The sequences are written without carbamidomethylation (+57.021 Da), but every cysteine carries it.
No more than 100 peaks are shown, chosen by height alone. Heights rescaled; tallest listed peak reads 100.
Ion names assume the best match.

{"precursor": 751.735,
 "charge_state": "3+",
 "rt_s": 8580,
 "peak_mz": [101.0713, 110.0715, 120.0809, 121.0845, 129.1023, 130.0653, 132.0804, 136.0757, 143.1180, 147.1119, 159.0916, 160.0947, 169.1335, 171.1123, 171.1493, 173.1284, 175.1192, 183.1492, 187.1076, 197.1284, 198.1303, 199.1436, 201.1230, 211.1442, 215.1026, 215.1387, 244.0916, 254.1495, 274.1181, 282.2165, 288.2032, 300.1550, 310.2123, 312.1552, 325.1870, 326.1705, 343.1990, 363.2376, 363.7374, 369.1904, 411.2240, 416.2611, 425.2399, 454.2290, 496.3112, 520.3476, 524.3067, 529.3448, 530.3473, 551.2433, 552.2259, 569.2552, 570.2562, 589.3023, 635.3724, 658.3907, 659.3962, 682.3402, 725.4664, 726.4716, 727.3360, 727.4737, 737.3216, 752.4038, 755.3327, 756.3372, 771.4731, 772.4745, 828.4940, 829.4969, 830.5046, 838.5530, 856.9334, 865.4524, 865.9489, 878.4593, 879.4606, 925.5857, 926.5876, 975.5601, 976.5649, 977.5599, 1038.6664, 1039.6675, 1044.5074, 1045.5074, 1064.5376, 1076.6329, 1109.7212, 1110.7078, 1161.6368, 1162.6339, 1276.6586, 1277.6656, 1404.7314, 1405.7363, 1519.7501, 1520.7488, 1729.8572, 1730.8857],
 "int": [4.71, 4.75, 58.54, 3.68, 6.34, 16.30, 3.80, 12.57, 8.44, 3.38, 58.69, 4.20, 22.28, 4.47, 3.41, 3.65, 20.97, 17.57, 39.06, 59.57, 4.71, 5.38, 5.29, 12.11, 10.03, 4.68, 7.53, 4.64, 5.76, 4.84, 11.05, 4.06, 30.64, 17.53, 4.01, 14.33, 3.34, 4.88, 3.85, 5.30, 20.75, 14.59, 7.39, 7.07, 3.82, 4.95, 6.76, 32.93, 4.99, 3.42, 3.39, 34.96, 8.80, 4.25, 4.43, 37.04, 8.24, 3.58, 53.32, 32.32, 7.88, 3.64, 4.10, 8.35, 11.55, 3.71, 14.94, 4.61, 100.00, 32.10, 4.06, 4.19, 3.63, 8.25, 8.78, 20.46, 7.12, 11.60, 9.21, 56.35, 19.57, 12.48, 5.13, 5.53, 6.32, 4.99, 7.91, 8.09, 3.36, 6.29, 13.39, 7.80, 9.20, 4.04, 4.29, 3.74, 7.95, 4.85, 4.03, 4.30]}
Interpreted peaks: 175.1192 (y1 +R); 288.2032 (y2 +L); 416.2611 (y3 +Q); 529.3448 (y4 +L); 658.3907 (y5 +E); 771.4731 (y6 +L); 828.4940 (y7 +G); 975.5601 (y8 +F); 1161.6368 (y9 +W); 1276.6586 (y10 +D); 1404.7314 (y11 +Q); 1519.7501 (y12 +D); 865.4524 (y14++ +PL); 215.1026 (b2 +DV); 312.1552 (b3 +P); 411.2240 (b4 +V); 524.3067 (b5 +I); 856.9334 (y14-NH3++); 187.1076 (a2); 496.3112 (a5); 143.1180 (internal GL-CO); 169.1335 (internal VP-CO); 171.1123 (internal GL); 183.1492 (internal IP-CO); 197.1284 (internal VP); 211.1442 (internal IP); 244.0916 (internal DQ); 300.1550 (internal GLE); 310.2123 (internal PVI); 326.1705 (internal PLD); 454.2290 (internal PLDQ); 520.3476 (internal PVIPL); 569.2552 (internal PLDQD); 635.3724 (internal PVIPLD); 755.3327 (internal PLDQDW); 101.0713 (Q immonium); 120.0809 (F immonium); 159.0916 (W immonium); 121.0845 (F immonium M+1); 160.0947 (W immonium M+1); 198.1303 (internal VP M+1); 530.3473 (y4 M+1); 570.2562 (internal PLDQD M+1); 659.3962 (y5 M+1); 756.3372 (internal PLDQDW M+1); 772.4745 (y6 M+1); 829.4969 (y7 M+1); 830.5046 (y7 M+2); 865.9489 (y14++ M+1); 976.5649 (y8 M+1); 977.5599 (y8 M+2); 1162.6339 (y9 M+1); 1277.6656 (y10 M+1); 1405.7363 (y11 M+1); 1520.7488 (y12 M+1)
Candidates:
1. DVPVIPLDQDWFGLELQLR (99%)
Molecular formula: C105H161N25O30
Intensity explained: 73%
Bond coverage: 16 of 18
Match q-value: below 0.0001
Protein: Plexin-A2 (Plxna2, P70207)
Protein positions: 620-638
Organism: Mus musculus
Residues whose order the peaks leave open: D1-V2, P6-L7
Likely co-fragmented peptide: WSLVTLDDNVALSIPLNLIR (3+, m/z 751.43): 274.1181 (b2); 725.4664 (y6); 838.5530 (y7); 925.5857 (y8); 1038.6664 (y9)

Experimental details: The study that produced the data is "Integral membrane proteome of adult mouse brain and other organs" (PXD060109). This sample is of Mus musculus origin. The sample: genotype: wild type; material: forebrain; extract: integral membrane fraction (carbonate-extracted); time: adult. Proteins were digested with trypsin.